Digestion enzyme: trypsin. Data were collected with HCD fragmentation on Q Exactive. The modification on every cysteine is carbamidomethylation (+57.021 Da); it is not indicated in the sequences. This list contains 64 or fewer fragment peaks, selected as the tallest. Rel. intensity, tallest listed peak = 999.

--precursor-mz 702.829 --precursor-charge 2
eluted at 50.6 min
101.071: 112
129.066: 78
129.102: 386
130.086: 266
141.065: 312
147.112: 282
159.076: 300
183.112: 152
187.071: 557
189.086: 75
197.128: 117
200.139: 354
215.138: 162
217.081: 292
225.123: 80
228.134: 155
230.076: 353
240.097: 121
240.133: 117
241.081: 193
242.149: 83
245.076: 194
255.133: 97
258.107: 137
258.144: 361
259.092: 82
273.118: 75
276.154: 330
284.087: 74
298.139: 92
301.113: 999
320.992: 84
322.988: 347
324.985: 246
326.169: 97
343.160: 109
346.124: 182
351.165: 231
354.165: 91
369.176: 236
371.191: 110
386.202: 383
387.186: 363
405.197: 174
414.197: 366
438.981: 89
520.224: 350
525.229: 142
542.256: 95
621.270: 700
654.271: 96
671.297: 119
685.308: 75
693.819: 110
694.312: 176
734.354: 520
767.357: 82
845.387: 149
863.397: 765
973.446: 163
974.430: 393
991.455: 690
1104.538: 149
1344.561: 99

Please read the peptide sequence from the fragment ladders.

The neutral mass calculated from the precursor m/z 702.829 and charge 2+ is 1403.643 Da.

y ladder as read from the C-terminus, with water plus a proton (19.018) as the base:
y1 147.112: +128.094 = K
y2 276.154: +129.042 = E
y3 405.197: +129.043 = E
y4 520.224: +115.027 = D
y5 621.270: +101.046 = T
y6 734.354: +113.084 = L/I
y7 863.397: +129.043 = E
y8 991.455: +128.058 = Q
y9 1104.538: +113.083 = L/I
Spacing between the final y ion and MH+: 300.11 = perhaps H + Y, or N + W (order unknown)

b series, read from the N-terminus, starting from a proton (1.007):
b ion 187.071: +186.064 = perhaps W, or A + D, or E + G (order unknown)
b ion 301.113: +114.042 = N
b ion 414.197: +113.084 = L/I
b ion 542.256: +128.059 = Q
b ion 671.297: +129.041 = E

Sequence with mass gaps: <186.064>NLQELTDEEK. L stands for leucine or isoleucine, which have the same mass.

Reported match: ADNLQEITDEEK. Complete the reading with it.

186.064 Da is AD, whose residues add up to 186.064.
Total: 1403.642 Da calculated, 1403.643 Da from the precursor.

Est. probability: 99%
Marked peaks:
- 147.112: y_1 +K
- 276.154: y_2 +E
- 405.197: y_3 +E
- 520.224: y_4 +D
- 621.270: y_5 +T
- 734.354: y_6 +I
- 863.397: y_7 +E
- 991.455: y_8 +Q
- 1104.538: y_9 +L
- 187.071: b_2 +AD
- 301.113: b_3 +N
- 414.197: b_4 +L
- 542.256: b_5 +Q
- 671.297: b_6 +E
- 129.102: y_1-18
- 130.086: y_1-17
- 258.144: y_2-18
- 387.186: y_3-18
- 845.387: y_7-18
- 973.446: y_8-18
- 974.430: y_8-17
- 284.087: b_3-17
- 525.229: b_5-17
- 654.271: b_6-17
- 767.357: b_7-17
- 159.076: a_2
- 273.118: a_3
- 386.202: a_4
- 693.819: precursor-18^2
- 694.312: precursor-17^2
- 189.086: internal-TD-28
- 197.128: internal-IT-18
- 200.139: internal-NL-28
- 215.138: internal-IT
- 217.081: internal-TD
- 228.134: internal-NL
- 230.076: internal-DN
- 240.097: internal-QE-18
- 241.081: internal-EE-18
- 242.149: internal-LQ
- 245.076: internal-DE
- 258.107: internal-QE
- 259.092: internal-EE
- 343.160: internal-DNL
- 346.124: internal-TDE
- 371.191: internal-LQE
- 101.071: imm Q